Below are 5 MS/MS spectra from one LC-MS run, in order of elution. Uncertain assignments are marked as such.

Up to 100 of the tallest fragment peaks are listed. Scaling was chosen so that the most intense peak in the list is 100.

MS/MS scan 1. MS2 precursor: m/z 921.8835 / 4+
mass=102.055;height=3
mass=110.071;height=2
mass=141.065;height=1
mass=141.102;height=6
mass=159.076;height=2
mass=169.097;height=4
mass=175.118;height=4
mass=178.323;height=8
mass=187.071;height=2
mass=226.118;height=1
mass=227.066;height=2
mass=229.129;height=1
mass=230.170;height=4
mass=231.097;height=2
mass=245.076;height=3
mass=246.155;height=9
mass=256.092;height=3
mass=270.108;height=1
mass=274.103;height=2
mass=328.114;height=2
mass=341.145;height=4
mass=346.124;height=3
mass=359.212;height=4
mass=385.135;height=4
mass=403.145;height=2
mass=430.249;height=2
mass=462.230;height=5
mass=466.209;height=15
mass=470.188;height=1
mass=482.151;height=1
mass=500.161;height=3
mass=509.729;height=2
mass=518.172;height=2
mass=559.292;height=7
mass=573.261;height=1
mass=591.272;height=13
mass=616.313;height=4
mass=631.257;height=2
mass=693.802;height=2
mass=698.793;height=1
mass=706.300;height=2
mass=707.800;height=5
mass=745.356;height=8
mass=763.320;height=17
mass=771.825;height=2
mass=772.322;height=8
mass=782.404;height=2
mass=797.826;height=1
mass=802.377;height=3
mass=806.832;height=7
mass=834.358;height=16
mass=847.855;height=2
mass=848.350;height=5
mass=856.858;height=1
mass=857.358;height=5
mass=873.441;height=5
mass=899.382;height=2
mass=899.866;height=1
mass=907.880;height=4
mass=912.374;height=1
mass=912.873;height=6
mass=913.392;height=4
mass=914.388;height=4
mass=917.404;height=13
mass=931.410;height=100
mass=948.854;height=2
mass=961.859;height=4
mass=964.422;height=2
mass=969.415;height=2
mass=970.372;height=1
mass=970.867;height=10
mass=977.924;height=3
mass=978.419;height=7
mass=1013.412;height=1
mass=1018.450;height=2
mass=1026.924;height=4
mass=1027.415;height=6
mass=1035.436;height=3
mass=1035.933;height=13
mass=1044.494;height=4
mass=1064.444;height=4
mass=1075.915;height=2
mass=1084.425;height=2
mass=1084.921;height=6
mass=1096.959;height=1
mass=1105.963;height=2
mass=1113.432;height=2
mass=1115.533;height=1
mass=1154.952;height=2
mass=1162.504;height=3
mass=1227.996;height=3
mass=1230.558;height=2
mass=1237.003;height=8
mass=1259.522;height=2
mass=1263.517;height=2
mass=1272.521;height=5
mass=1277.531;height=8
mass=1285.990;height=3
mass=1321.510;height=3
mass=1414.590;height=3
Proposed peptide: [TMT6plex]-EAEGEGN[Deamidated]TGSDHQSTELDGT[Phospho]QDAIPAGDESEAR picked at isotope +1 - 90%
Source protein: Isoform 2 of Sarcalumenin (Srl, Q7TQ48-1); Order taken from the database: G9-S10, S14-Q21, S30-E31
Identified fragments:
  102.06 imm(E)
  110.07 imm(H)
  141.07 internal-TG-H2O
  141.10 internal-PA-CO
  159.08 internal-TG
  169.10 internal-PA
  175.12 y1
  187.07 internal-EG
  226.12 internal-PAG
  227.07 internal-DE-H2O
  229.13 y2-NH3
  230.17 whole tag
  231.10 internal-TE
  245.08 internal-DE
  246.16 y2
  256.09 internal-GN[Deamidated]T-H2O
  274.10 internal-GN[Deamidated]T
  328.11 internal-ESE-H2O
  341.15 internal-PAGD
  346.12 internal-ESE
  359.21 b1
  403.15 internal-EGN[Deamidated]T
  430.25 b2
  462.23 y4
  466.21 y9^2
  470.19 internal-PAGDE
  559.29 b3
  573.26 y5-H2O
  591.27 y5
  616.31 b4
  698.79 b12-H2O^2
  706.30 y6
  707.80 b12^2
  745.36 b5
  763.32 y7
  771.83 b13^2
  772.32 b13^2 13C
  802.38 b6
  806.83 b14-NH3^2
  834.36 y8
  856.86 b15-H2O^2
  857.36 b15-NH3^2
  913.39 y9-H2O
  914.39 y9-NH3
  917.40 b7
  931.41 y9
  977.92 b17-H2O^2
  978.42 b17-NH3^2
  1018.45 b8
  1035.44 b18-H2O^2
  1035.93 b18-NH3^2
  1044.49 y10
  1064.44 b19-NH3^2
  1115.53 y11
  1154.95 b20-NH3^2
  1162.50 b10
  1230.56 y12
  1259.52 b11-H2O
  1277.53 b11
  1414.59 b12

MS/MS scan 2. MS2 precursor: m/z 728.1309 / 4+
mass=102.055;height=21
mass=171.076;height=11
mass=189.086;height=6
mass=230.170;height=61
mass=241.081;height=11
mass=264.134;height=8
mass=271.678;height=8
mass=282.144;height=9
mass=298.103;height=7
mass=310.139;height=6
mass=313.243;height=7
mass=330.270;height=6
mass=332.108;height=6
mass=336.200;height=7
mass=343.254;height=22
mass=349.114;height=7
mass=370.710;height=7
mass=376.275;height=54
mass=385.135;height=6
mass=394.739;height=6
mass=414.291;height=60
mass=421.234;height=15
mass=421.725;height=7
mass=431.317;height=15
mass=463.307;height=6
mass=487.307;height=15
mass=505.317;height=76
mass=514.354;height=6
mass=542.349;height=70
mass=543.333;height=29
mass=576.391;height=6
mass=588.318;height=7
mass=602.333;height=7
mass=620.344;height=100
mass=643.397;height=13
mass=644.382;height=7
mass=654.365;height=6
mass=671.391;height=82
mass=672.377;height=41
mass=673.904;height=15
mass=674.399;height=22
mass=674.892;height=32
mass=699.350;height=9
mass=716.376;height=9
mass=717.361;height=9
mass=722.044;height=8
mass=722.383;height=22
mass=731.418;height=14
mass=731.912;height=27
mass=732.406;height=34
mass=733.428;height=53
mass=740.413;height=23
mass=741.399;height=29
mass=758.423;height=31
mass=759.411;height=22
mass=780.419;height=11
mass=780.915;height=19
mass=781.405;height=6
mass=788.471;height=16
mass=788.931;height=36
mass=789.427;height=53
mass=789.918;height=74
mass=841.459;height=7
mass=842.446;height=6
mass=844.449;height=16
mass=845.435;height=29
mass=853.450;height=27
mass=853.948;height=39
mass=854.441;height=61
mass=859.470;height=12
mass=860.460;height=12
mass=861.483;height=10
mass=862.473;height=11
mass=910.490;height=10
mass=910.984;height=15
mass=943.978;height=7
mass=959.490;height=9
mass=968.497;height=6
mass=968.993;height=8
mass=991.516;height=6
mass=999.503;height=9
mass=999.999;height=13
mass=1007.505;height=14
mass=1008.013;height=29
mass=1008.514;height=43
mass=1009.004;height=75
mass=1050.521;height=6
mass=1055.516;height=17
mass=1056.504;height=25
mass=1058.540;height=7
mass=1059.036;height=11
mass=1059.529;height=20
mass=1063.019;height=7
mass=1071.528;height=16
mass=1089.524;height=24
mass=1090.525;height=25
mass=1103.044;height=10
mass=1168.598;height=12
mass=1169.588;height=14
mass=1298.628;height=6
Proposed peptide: [TMT6plex]-LAQESTMDVEN[Deamidated]DK[TMT6plex]QQLDEK[TMT6plex] - 55%; or [TMT6plex]-LAQESTMDVENDK[TMT6plex]Q[Deamidated]QLDEK[TMT6plex] - 25%; or [TMT6plex]-LAQESTMDVENDK[TMT6plex]QQ[Deamidated]LDEK[TMT6plex] - 20%
Source protein: Myosin-1 (Myh1, Q5SX40)
Identified fragments (first sequence):
  102.06 imm(E)
  230.17 whole tag
  343.25 b1
  376.28 y1
  414.29 b2
  487.31 y2-H2O
  505.32 y2
  514.35 a3
  542.35 b3
  588.32 internal-N[Deamidated]DK[TMT6plex]
  602.33 y3-H2O
  620.34 y3
  643.40 a4
  654.37 b4-NH3
  671.39 b4
  673.90 y7^2
  716.38 internal-N[Deamidated]DK[TMT6plex]Q
  717.36 internal-EN[Deamidated]DK[TMT6plex]
  731.42 y8^2
  733.43 y4
  740.41 b5-H2O
  741.40 b5-NH3
  758.42 b5
  780.42 y9-NH3^2
  780.92 y9-NH3^2 13C
  788.93 y9^2
  789.43 y9^2 13C
  841.46 b6-H2O
  842.45 b6-NH3
  853.45 y10^2
  853.95 y10^2 13C
  859.47 b6
  861.48 y5

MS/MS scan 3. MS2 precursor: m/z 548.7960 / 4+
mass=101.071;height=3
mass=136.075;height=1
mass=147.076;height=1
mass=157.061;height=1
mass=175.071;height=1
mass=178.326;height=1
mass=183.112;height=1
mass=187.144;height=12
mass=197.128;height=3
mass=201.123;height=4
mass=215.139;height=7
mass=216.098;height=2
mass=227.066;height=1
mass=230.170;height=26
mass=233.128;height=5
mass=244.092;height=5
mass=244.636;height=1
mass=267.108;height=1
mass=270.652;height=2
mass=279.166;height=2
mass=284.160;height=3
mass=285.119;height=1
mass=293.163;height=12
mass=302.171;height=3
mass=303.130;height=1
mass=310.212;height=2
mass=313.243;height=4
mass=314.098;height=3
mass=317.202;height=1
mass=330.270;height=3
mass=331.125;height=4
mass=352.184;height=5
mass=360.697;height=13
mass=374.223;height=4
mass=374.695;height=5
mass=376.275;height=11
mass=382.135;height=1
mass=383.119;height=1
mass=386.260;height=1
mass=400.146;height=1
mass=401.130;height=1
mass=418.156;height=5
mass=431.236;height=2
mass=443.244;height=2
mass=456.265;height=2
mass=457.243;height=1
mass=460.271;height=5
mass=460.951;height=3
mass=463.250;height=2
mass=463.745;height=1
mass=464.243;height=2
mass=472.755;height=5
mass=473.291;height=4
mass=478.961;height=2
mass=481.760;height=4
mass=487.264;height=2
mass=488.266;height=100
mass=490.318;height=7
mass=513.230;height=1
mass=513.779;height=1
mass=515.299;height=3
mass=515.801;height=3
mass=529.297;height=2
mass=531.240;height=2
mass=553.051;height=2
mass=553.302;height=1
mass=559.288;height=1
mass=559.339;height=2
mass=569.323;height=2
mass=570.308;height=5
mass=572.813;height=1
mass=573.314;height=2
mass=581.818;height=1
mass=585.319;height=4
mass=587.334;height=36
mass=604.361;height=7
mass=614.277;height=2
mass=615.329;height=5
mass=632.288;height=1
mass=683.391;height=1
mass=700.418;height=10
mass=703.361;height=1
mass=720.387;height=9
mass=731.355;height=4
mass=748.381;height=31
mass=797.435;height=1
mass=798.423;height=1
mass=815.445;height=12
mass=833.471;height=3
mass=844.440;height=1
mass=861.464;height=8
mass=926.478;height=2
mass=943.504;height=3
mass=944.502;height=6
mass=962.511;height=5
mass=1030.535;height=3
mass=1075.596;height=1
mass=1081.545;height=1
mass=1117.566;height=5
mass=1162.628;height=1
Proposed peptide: [TMT6plex]-SGNPYITLSSQDINN[Ammonia-loss]K[TMT6plex] - 40%; or [TMT6plex]-SGNPYITLSSQDIN[Ammonia-loss]NK[TMT6plex] - 35%; or something else - 25%
Identified fragments (first sequence):
  101.07 imm(Q)
  136.08 imm(Y)
  147.08 internal-SS-CO
  157.06 internal-SS-H2O
  175.07 internal-SS
  183.11 internal-LS-H2O
  187.14 internal-IT-CO
  197.13 internal-IT-H2O
  201.12 internal-LS
  215.14 internal-IT
  216.10 internal-SQ
  230.17 whole tag
  244.09 internal-QD
  284.16 internal-TLS-H2O
  285.12 internal-SSQ-H2O
  302.17 internal-TLS
  303.13 internal-SSQ
  317.20 b1
  331.13 internal-SQD
  374.22 b2
  376.28 y1
  418.16 internal-SSQD
  456.27 y2-NH3
  460.27 a3
  463.25 y6-H2O^2
  463.75 y6-NH3^2
  473.29 y2
  488.27 b3
  559.29 y8^2
  569.32 y3-H2O
  570.31 y3-NH3
  585.32 b4
  587.33 y3
  683.39 y4-NH3
  700.42 y4
  720.39 a5
  731.36 b5-NH3
  748.38 b5
  797.44 y5-H2O
  798.42 y5-NH3
  815.45 y5
  833.47 a6
  844.44 b6-NH3
  861.46 b6
  926.48 y6-NH3
  943.50 y6
  944.50 b7-H2O
  962.51 b7
  1030.54 y7
  1075.60 b8
  1117.57 y8
  1162.63 b9

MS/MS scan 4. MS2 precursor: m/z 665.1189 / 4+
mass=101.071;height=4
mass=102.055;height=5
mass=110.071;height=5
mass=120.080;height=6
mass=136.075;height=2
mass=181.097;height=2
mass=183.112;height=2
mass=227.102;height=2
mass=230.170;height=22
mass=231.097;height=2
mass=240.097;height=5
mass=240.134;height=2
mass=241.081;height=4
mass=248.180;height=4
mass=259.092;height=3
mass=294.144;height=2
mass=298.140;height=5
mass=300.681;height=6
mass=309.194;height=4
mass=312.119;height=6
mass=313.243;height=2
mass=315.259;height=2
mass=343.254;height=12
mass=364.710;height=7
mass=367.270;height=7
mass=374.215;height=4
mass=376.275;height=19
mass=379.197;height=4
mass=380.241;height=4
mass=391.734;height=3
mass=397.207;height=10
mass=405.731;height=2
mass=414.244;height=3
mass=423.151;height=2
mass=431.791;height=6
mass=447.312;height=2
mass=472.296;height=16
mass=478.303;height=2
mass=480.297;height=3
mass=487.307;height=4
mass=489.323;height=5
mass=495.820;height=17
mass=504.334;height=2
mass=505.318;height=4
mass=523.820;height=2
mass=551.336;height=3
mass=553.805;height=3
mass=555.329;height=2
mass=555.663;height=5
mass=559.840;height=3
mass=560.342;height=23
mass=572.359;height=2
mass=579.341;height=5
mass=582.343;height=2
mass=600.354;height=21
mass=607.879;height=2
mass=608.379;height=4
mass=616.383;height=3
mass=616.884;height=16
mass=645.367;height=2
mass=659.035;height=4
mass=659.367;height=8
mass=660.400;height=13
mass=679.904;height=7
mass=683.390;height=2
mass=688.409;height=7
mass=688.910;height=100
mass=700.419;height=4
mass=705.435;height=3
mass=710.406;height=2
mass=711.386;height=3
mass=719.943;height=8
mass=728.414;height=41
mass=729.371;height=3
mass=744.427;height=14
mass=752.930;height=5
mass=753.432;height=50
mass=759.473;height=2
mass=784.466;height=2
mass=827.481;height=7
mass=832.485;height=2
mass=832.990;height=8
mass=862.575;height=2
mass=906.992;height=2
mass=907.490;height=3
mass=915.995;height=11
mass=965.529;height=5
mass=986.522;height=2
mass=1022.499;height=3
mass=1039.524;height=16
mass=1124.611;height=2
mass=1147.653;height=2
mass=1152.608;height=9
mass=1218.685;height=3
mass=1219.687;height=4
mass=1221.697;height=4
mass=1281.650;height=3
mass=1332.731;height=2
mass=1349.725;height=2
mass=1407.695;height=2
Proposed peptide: [TMT6plex]-LEQQVD[Dehydrated]DLEGSLEQEK[TMT6plex]K[TMT6plex] - 45%; or [TMT6plex]-LEQQVDD[Dehydrated]LEGSLEQEK[TMT6plex]K[TMT6plex] - 45%
Identified fragments (first sequence):
  101.07 imm(Q)
  102.06 imm(E)
  230.17 whole tag
  312.12 internal-VD[Dehydrated]D
  315.26 a1
  343.25 b1
  367.27 y2^2
  376.28 y1
  431.79 y3^2
  472.30 b2
  487.31 y4-NH3^2
  495.82 y4^2
  551.34 y5-H2O^2
  560.34 y5^2
  572.36 a3
  582.34 b3-H2O
  600.35 b3
  607.88 y6-H2O^2
  616.88 y6^2
  660.40 y7^2
  679.90 y8-H2O^2
  688.91 y8^2
  700.42 a4
  710.41 b4-H2O
  711.39 b4-NH3
  728.41 b4
  744.43 y9-H2O^2
  753.43 y9^2
  827.48 b5
  862.58 y3
  906.99 y12-H2O^2
  907.49 y12-H2O^2 13C
  916.00 y12^2
  965.53 y13^2
  1022.50 b7-NH3
  1039.52 b7
  1124.61 a8
  1152.61 b8
  1281.65 b9
  1407.70 b11-H2O

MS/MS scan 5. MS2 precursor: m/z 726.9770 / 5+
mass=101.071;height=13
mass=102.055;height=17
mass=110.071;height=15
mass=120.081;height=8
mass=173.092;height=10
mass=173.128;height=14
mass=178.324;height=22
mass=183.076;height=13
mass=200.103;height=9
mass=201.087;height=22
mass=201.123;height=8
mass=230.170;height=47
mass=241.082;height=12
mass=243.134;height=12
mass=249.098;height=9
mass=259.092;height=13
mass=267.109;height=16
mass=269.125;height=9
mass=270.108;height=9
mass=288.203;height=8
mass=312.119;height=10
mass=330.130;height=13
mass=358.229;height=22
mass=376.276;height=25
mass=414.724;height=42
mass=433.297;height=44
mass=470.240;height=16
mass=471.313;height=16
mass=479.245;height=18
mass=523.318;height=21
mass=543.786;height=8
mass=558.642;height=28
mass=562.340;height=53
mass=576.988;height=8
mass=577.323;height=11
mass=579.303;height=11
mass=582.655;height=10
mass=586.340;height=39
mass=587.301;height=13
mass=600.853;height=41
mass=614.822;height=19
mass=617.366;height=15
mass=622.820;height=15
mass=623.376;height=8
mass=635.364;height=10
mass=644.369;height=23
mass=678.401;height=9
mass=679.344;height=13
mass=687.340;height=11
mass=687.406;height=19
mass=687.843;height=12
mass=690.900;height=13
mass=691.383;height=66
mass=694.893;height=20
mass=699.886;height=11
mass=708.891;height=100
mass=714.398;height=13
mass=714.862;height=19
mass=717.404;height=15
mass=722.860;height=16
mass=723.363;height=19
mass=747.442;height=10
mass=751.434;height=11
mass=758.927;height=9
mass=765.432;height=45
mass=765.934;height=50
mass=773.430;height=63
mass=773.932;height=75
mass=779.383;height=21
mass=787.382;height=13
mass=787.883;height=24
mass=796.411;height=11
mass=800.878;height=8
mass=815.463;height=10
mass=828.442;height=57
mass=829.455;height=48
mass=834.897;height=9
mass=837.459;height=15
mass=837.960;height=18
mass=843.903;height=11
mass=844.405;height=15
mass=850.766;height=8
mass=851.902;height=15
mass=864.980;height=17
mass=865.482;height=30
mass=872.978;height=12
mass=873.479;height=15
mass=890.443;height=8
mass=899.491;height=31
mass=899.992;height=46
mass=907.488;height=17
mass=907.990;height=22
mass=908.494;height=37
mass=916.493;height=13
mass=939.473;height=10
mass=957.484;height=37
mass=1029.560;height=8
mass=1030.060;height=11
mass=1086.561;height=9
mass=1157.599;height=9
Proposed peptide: unidentified

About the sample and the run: Species sampled: Mus musculus. Recorded for this sample: strain: C57BL/6J; material: quadriceps muscle; extract: TiO2 phosphopeptide enrichment (acetyl-lysine flow-through); sex: female; mixed groups: young, aged, aged + Corylin, pooled reference. The protease used was trypsin. Instrument | Orbitrap Fusion Lumos.